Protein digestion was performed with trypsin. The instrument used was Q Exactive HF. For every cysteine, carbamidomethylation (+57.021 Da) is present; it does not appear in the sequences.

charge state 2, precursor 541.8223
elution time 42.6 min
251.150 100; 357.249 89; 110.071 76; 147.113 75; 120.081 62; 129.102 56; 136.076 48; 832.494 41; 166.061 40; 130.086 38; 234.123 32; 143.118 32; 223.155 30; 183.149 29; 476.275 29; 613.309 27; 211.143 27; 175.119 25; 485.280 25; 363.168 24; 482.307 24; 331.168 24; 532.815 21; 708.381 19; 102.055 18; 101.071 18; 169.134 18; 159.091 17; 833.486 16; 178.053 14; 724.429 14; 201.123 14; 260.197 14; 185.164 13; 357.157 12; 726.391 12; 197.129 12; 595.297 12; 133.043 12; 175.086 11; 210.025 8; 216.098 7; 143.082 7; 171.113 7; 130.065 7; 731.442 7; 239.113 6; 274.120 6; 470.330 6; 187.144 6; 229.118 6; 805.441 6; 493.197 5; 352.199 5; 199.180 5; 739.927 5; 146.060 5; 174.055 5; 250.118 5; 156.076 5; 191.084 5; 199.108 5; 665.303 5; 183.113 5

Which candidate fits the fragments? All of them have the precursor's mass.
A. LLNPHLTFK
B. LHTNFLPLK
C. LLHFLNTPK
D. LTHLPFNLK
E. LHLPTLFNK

Choice B, LHTNFLPLK.

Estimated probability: 0.99
Marked peaks: 110.071 is imm(H) | 120.081 is imm(F) | 129.102 is y1-H2O | 130.086 is y1-NH3 | 147.113 is y1 | 183.149 is int. LP-CO | 211.143 is int. LP | 216.098 is int. TN | 223.155 is a2 | 239.113 is int. HT | 251.150 is b2 | 260.197 is y2 | 352.199 is b3 | 357.249 is y3 | 363.168 is int. TNF | 470.330 is y4 | 476.275 is y8-H2O^2 | 485.280 is y8^2 | 532.815 is parent-H2O^2 | 595.297 is b5-H2O | 613.309 is b5 | 708.381 is b6-H2O | 726.391 is b6 | 731.442 is y6 | 805.441 is b7-H2O | 832.494 is y7